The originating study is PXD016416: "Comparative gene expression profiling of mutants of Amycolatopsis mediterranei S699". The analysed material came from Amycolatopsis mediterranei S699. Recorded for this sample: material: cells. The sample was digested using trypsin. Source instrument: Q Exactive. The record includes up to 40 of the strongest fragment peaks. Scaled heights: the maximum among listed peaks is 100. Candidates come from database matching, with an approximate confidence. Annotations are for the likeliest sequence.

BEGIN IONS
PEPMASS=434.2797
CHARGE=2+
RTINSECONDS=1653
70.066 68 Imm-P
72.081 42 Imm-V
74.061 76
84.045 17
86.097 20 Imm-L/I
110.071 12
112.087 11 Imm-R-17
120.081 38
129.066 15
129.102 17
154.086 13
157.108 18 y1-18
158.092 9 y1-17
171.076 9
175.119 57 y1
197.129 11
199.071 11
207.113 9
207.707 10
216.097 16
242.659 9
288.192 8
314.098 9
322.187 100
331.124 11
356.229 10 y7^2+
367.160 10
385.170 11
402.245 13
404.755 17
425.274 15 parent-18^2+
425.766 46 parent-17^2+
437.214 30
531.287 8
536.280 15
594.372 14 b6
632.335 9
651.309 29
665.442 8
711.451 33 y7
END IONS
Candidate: RPLAGVVR 90%
Modified residues: none
Precursor mass error: -0.2 ppm
Share of listed intensity explained: 39%
Bonds covered: 3 of 7
Source protein: allantoinase (RAM_09790, A0A9R0NTR1)
Residues: 408-415
Organism: Amycolatopsis mediterranei
Measured neutral mass: 866.545 Da
Residues whose order the peaks leave open: P2-V6
Apparently also in the isolation window: TNDVDFR/2 at m/z 433.70, with b2 at 216.097; y2 at 322.187; b3 at 331.124; y3 at 437.214; y4 at 536.280; y5 at 651.309